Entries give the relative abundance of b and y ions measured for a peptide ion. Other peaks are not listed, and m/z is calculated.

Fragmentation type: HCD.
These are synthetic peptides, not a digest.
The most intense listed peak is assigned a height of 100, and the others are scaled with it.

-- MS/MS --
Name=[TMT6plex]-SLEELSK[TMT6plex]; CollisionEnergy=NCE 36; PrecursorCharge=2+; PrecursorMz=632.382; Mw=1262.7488
         m/z    abundance   annotation
--------------------------------------
    317.2022           70           b1
    376.2757           91           y1
    430.2863           40           b2
    463.3078           82           y2
    559.3289           77           b3
    576.3918           50           y3
    688.3715          100           b4
    705.4344           65           y4
    801.4556           49           b5
    834.4770           46           y5
    888.4876           63           b6
    947.5611           43           y6

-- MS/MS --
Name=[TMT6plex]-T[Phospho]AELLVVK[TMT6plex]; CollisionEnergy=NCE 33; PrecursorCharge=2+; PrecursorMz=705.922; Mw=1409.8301
         m/z    abundance   annotation
--------------------------------------
    376.2757          100           y1
    411.1842           78           b1
    475.3441           81           y2
    482.2213           12           b2
    574.4125           63           y3
    611.2639           41           b3
    687.4966           57           y4
    724.3480           30           b4
    800.5807           40           y5
    837.4321           19           b5
    929.6233           19           y6
    936.5005           17           b6
   1000.6604           43           y7
   1035.5688           10           b7

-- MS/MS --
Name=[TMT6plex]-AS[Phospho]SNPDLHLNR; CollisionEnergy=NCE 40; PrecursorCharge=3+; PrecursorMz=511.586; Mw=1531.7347
         m/z    abundance   annotation
--------------------------------------
    175.1190           51           y1
    270.1561           82         y4²⁺
    289.1619           27           y2
    301.2073           24           b1
    326.6981           19         y5²⁺
    402.2459          100           y3
    432.7379           15         y7²⁺
    468.2057            5           b2
    539.3049           77           y4
    555.2377            2           b3
    652.3889           51           y5
    669.2806           28           b4
    767.4158           21           y6
    864.4686           14           y7
    881.3604            9           b6
    994.4444            2           b7

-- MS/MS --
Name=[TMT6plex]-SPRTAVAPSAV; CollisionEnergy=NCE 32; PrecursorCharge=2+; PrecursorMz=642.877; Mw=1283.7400
         m/z    abundance   annotation
--------------------------------------
    118.0863            5           y1
    189.1234           14           y2
    276.1554            6           y3
    317.2022           21           b1
    371.7241            4         b5²⁺
    373.2082           69           y4
    421.2583           13         b6²⁺
    444.2453           15           y5
    456.7769           42         b7²⁺
    505.3032           28         b8²⁺
    548.8193           64         b9²⁺
    584.3378          100        b10²⁺
    742.4409            2           b5
    841.5093           14           b6
    912.5464           48           b7
    968.5524           16          y10
   1096.6312            6           b9
   1167.6683            4          b10

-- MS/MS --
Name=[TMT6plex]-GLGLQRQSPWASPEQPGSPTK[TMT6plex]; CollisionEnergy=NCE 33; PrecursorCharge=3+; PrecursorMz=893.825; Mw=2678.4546
         m/z    abundance   annotation
--------------------------------------
    287.1917            7           b1
    287.6917            7         y3²⁺
    376.2757           18           y1
    400.2757            7           b2
    408.2448           14         y6²⁺
    427.7741            7         b6²⁺
    477.3234            7           y2
    535.3194            7         b8²⁺
    570.3813            4           b4
    574.3762           61           y3
    585.3218           11         y9²⁺
    628.8378            4        y10²⁺
    661.4082           11           y4
    676.8854           14        b10²⁺
    712.4040           25        b11²⁺
    718.4297           18           y5
    755.9200           39        b12²⁺
    815.4824          100           y6
    868.9677           36        b14²⁺
    932.9970           46        b15²⁺
    943.5410            7           y7
   1053.5502            7        b18²⁺
   1069.6316            4           b8
   1140.6003            4        y19²⁺
   1169.6364           11           y9
   1256.6685            4          y10
   1510.8328            4          b12

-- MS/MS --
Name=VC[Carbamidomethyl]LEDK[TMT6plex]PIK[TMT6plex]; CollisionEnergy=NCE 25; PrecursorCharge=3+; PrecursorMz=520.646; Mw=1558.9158
         m/z    abundance   annotation
--------------------------------------
    260.1064           35           b2
    293.7099           16         y3²⁺
    373.1904            7           b3
    376.2757           10           y1
    472.3389           18         y4²⁺
    487.7625           20         b6²⁺
    489.3598            3           y2
    502.2330            3           b4
    529.8524           23         y5²⁺
    586.4125           63           y3
    592.8310            1         b8²⁺
    594.3737           43         y6²⁺
    617.2599            1           b5
    650.9156          100         y7²⁺
    730.9310           14         y8²⁺
    974.5178            6           b6